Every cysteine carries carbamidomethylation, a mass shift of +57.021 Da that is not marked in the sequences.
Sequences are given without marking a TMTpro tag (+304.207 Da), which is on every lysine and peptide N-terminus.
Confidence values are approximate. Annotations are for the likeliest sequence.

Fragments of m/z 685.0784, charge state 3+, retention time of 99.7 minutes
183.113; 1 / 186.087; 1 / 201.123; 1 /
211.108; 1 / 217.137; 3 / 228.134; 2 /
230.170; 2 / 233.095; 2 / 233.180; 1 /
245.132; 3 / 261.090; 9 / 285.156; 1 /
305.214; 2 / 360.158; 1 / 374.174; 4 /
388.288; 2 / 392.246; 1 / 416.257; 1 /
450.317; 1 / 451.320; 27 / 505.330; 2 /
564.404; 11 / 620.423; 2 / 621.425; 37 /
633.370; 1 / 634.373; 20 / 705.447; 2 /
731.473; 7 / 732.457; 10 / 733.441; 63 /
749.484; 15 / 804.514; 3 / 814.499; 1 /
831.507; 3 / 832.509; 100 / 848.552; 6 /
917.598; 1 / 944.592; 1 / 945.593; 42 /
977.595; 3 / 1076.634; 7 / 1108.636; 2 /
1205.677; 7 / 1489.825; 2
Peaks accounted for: 451.320 (y1); 564.404 (y2); 621.425 (y3); 749.484 (y4); 848.552 (y5); 977.595 (y6); 1108.636 (y7); 392.246 (b1); 505.330 (b2); 634.373 (b3); 733.441 (b4); 832.509 (b5); 945.593 (b6); 1076.634 (b7); 1205.677 (b8); 1489.825 (b11); 731.473 (y4-H2O); 732.457 (y4-NH3); 814.499 (b5-H2O); 705.447 (a4); 804.514 (a5); 917.598 (a6); 186.087 (internal-QG); 217.137 (internal-IM-CO); 228.134 (internal-VQ); 233.095 (internal-ME-CO); 245.132 (internal-IM); 261.090 (internal-ME); 285.156 (internal-VQG); 360.158 (internal-MEV); 374.174 (internal-IME); 305.214 (cleaved tag)
Matches:
  SLEVVIMEVQGLK (0.99)
Monoisotopic mass: 2052.2150 Da | Precursor mass error: -0.8 ppm | Protein match: Calcium-dependent secretion activator 1 (Cadps, Q62717) | Observed mass: 2052.213 Da | Cleavage: one end was not made by the enzyme | Residues the ladder does not order: none

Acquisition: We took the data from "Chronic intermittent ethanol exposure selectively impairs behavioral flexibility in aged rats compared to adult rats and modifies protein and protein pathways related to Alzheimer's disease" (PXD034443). The biological source of the sample is Rattus norvegicus. Sample conditions: material: hippocampus; time: aged (70 weeks old at start); tmt mix: ethanol gavage and water gavage rats; fraction: 10. Peptides were produced with trypsin as the protease. Data acquired on Q Exactive HF.